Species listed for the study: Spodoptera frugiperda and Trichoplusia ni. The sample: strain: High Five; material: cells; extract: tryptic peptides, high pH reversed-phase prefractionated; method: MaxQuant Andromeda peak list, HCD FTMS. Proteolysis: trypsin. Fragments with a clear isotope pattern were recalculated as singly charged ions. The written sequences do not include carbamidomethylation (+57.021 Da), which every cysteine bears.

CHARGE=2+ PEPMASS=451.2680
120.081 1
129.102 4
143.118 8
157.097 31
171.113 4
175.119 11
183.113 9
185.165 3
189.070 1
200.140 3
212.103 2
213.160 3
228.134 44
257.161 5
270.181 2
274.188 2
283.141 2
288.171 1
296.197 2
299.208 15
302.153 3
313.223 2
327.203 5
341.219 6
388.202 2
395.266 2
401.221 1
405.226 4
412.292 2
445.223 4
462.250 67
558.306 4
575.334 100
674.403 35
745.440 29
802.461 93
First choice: VGAVLGMVR (0.99)
Modifications: none
Elemental formula: C39H72N12O10S
Intensity explained: 96%
Bonds covered: 8 of 8
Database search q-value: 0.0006
Species: Trichoplusia ni
Measured neutral mass: 900.521 Da
Order not shown by the fragments: none
Fragment matches: 575.33 [y5], 802.46 [y8], 462.25 [y4], 228.13 [b3], 674.40 [y6], 157.10 [b2], 745.44 [y7], 299.21 [a4], 175.12 [y1], 143.12 [int. AV-CO], 341.22 [int. GAVL], 327.20 [b4], 257.16 [y2-NH3], 171.11 [int. AV], 129.10 [a2], 558.31 [y5-NH3], 405.23 [y3], 445.22 [y4-NH3], 185.17 [int. VL-CO], 200.14 [a3], 302.15 [int. LGM], 213.16 [int. VL], 270.18 [int. VLG], 274.19 [y2], 388.20 [y3-NH3], 288.17 [y5^2+], 189.07 [int. GM], 401.22 [int. VLGM]